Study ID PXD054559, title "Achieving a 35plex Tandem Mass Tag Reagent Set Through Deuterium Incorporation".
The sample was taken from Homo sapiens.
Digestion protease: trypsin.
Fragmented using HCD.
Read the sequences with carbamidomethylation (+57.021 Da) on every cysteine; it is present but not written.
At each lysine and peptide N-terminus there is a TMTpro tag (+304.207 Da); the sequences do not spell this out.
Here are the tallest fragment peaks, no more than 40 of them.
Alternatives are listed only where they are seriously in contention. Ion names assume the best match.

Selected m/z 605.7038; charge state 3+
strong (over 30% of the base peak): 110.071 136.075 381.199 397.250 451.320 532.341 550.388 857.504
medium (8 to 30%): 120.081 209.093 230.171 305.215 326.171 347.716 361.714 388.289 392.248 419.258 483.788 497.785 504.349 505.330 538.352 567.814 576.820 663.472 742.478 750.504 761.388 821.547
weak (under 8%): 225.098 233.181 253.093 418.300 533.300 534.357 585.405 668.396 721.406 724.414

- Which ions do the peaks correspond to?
  110.071 imm. H
225.098 internal DH-CO
253.093 internal DH
305.215 cleaved tag
326.171 internal PLD
419.258 b1
451.320 y1
497.785 b6(2+)
504.349 a2
532.341 b2
533.300 b7(2+)
550.388 y2
567.814 b8-H2O(2+)
576.820 b8(2+)
663.472 y3
742.478 b4
750.504 y4
821.547 y5
857.504 b5

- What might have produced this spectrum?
  NLPLDHASLVK (prob. 99%)